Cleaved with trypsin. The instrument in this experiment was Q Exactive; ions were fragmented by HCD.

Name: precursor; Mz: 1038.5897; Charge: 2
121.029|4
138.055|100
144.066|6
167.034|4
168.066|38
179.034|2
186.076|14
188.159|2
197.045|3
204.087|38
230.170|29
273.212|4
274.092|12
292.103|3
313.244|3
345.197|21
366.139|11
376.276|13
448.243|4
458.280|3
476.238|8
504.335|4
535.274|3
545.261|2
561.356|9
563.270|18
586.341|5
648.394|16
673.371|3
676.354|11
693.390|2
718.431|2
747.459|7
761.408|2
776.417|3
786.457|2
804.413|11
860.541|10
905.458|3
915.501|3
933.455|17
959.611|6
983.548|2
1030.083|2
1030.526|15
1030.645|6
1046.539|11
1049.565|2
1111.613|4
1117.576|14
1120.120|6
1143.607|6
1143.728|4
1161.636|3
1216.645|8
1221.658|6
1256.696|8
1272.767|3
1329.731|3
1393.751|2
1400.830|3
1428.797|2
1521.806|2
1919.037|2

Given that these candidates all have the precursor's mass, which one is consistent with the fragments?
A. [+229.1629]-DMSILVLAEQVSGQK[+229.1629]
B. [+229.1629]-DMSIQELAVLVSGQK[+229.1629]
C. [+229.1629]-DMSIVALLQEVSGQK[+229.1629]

Best fit: B
Matched b and y ions per candidate: 12 for A, 22 for B and 12 for C.

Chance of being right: 99%
Annotated peaks:
| m/z | ion |
|---|---|
| 230.17 | intact tag |
| 345.20 | b1 |
| 563.27 | b3 |
| 933.46 | b6 |
| 648.39 | y4 |
| 1117.58 | b8 |
| 376.28 | y1 |
| 804.41 | b5 |
| 1046.54 | b7 |
| 676.35 | b4 |
| 860.54 | y6 |
| 561.36 | y3 |
| 1216.65 | b9 |
| 476.24 | b2 |
| 747.46 | y5 |
| 959.61 | y7 |
| 1030.65 | y8 |
| 1143.73 | y9 |
| 448.24 | a2 |
| 504.34 | y2 |
| 535.27 | a3 |
| 1329.73 | b10 |
| 776.42 | a5 |
| 905.46 | a6 |
| 1272.77 | y10 |
| 1400.83 | y11 |
| 545.26 | b3-H2O |
| 1030.08 | prec-NH3^2 |
| 1428.80 | b11 |